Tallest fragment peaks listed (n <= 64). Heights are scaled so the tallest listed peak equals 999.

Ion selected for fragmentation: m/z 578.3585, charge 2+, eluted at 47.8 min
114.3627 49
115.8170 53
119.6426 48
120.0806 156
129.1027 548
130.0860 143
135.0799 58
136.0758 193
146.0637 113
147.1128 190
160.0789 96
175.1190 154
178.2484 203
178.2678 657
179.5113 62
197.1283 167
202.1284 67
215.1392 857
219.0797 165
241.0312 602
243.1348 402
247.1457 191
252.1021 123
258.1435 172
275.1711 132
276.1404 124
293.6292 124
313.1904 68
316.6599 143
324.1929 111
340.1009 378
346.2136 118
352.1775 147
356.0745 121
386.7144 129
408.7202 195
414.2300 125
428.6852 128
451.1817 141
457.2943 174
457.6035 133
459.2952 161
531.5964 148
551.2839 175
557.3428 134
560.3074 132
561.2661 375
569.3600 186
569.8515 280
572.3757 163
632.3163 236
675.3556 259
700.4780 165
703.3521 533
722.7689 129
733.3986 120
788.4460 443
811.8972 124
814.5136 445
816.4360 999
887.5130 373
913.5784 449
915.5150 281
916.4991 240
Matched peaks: 147.1128 (y1 +K); 275.1711 (y2 +Q); 346.2136 (y3 +A); 459.2952 (y4 +I); 572.3757 (y5 +L); 700.4780 (y6 +K); 814.5136 (y7 +N); 913.5784 (y8 +V); 457.2943 (y8^2); 243.1348 (b2 +EI); 129.1027 (y1-H2O); 130.0860 (y1-NH3); 258.1435 (y2-NH3); 324.1929 (b3-H2O); 215.1392 (a2); 569.3600 (parent-H2O^2); 569.8515 (parent-NH3^2)
Best match: EIVNKLIAQK
Conf.: almost certain
Not ruled out: none close
Chemical formula: C52H94N14O15 | Calculated mass: 1154.7023 Da | Explained intensity: 32% | Organism: Homo sapiens | Measured neutral mass: 1154.702 Da

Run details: The sample comes from Homo sapiens. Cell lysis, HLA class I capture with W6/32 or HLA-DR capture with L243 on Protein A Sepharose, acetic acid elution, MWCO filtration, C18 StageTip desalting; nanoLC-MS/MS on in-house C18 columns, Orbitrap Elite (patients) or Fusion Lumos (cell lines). The sample: clinical group: acute myeloid leukemia; extract: HLA-bound peptides (immunoprecipitation). These are peptides measured without any protease digest. Fragmentation = HCD.